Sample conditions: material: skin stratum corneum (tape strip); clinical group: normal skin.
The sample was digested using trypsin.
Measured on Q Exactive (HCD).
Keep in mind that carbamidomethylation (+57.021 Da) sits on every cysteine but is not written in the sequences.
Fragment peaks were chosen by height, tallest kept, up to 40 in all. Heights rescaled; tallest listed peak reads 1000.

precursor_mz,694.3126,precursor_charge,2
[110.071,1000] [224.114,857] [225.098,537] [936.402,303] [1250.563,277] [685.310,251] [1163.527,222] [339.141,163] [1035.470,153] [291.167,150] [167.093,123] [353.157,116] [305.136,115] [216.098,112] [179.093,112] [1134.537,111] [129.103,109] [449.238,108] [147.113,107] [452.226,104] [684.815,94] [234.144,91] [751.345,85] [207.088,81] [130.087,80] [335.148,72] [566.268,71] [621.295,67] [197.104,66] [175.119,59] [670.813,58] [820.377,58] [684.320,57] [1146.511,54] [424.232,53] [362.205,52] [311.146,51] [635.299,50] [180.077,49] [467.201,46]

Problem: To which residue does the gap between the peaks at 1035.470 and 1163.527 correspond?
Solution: The distance between the peaks is 128.057, which fits the residue mass of glutamine (Q), 128.059.

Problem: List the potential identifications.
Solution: {"HSQVGQ[Deamidated]EQSSGSR": 0.90}

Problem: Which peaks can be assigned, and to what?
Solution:
175.119	y1+ +R
621.295	y6+
936.402	y9+ +GQ[Deamidated]E
1035.470	y10+ +V
1163.527	y11+ +Q
1250.563	y12+ +S
225.098	b2+ +HS
353.157	b3+ +Q
452.226	b4+ +V
1146.511	y11-NH3+
207.088	b2-H2O+
335.148	b3-H2O+
197.104	a2+
424.232	a4+
685.310	p-H2O++
216.098	internal-SQ
110.071	imm H

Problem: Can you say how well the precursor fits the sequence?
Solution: Taking 694.3135 as the calculated m/z, the error equals -1.3 ppm.